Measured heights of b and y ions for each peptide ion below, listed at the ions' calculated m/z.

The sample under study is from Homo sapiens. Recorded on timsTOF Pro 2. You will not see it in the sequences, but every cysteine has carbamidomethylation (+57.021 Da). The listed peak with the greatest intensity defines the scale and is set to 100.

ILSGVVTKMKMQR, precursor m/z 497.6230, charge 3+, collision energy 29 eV
434.218	68 y3
461.752	38 y7(2+)
511.286	48 y8(2+)
560.820	17 y9(2+)
562.313	68 y4
632.847	35 y11(2+)
689.389	58 y12(2+)
693.353	18 y5
821.448	100 y6
922.496	17 y7
1021.565	15 y8

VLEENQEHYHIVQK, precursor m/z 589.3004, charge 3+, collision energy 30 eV
275.171	30 y2
374.240	72 y3
394.227	100 y6(2+)
462.756	29 y7(2+)
487.324	25 y4
527.277	13 y8(2+)
585.288	70 b5
591.307	51 y9(2+)
624.383	44 y5
648.328	26 y10(2+)
712.849	12 y11(2+)
713.346	11 b6
746.365	33 b12(2+)
777.371	38 y12(2+)
787.446	35 y6
833.913	24 y13(2+)
1181.606	11 y9
1279.570	25 b10
1295.649	11 y10

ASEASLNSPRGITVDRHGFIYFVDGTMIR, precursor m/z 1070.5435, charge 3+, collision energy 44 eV
607.816	40 y10(2+)
998.503	100 b19(2+)
1070.522	54 b11
1070.554	21 y18(2+)
1214.624	17 y10

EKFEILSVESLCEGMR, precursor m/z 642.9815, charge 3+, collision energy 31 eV
326.631	20 y5(2+)
363.181	36 y3
383.173	20 y6(2+)
492.223	30 y4
534.256	49 b4
540.744	53 y9(2+)
581.803	19 b10(2+)
647.340	19 b5
652.254	100 y5
760.424	18 b6
761.866	27 y13(2+)
765.338	52 y6
835.400	41 y14(2+)
852.370	19 y7
876.913	19 b15(2+)
946.524	10 b8
981.413	22 y8
1075.567	9 b9
1167.513	21 y10

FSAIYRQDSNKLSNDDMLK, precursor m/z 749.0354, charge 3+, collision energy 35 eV
235.108	98 b2
306.145	18 b3
391.237	69 y3
419.229	80 b4
506.264	63 y4
532.276	17 y9(2+)
589.298	52 y10(2+)
632.814	66 y11(2+)
655.828	43 b11(2+)
690.327	15 y12(2+)
712.370	45 b12(2+)
735.334	17 y6
755.886	17 b13(2+)
822.366	15 y7
832.407	18 y14(2+)
866.452	37 b7
870.421	69 b15(2+)
913.939	63 y15(2+)
927.934	100 b16(2+)
935.450	15 y8
970.481	43 y16(2+)
981.479	85 b8
993.455	65 b17(2+)
1005.999	86 y17(2+)
1049.515	62 y18(2+)
1049.997	32 b18(2+)
1068.511	17 b9
1182.554	40 b10

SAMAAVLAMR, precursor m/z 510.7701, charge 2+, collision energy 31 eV
290.117	24 b3
306.159	29 y2
361.154	26 b4
377.197	17 y3
432.191	18 b5
490.281	59 y4
589.349	50 y5
644.344	19 b7
660.386	55 y6
731.423	100 y7
862.464	54 y8

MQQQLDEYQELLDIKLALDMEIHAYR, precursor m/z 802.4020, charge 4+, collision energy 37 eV
260.106	68 b2
273.643	82 y4(2+)
330.185	76 y5(2+)
338.182	75 y2
388.165	79 b3
394.706	38 y6(2+)
409.219	74 y3
460.226	10 y7(2+)
516.224	86 b4
517.740	94 y8(2+)
546.278	100 y4
574.282	24 y9(2+)
609.800	41 y10(2+)
629.308	40 b5
659.362	79 y5
666.342	44 y11(2+)
730.390	44 y12(2+)
744.334	9 b6
786.932	76 y13(2+)
788.405	50 y6
844.445	33 y14(2+)
873.377	20 b7
900.987	96 y15(2+)
919.445	25 y7
957.529	91 y16(2+)
1022.051	11 y17(2+)
1030.522	10 b17(2+)
1034.472	61 y8
1036.440	42 b8
1086.080	48 y18(2+)
1087.064	49 b18(2+)
1147.556	22 y9
1164.499	19 b9
1167.612	10 y19(2+)
1218.594	24 y10
1232.133	37 y20(2+)
1289.646	20 y21(2+)
1293.542	9 b10
1331.678	84 y11
1346.189	21 y22(2+)
1406.626	19 b11
1459.773	21 y12

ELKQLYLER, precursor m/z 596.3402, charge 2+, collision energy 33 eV
243.134	66 b2
304.162	28 y2
371.229	49 b3
417.246	29 y3
499.287	30 b4
580.309	100 y4
612.372	61 b5
693.393	55 y5
775.435	13 b6
821.452	13 y6
949.547	64 y7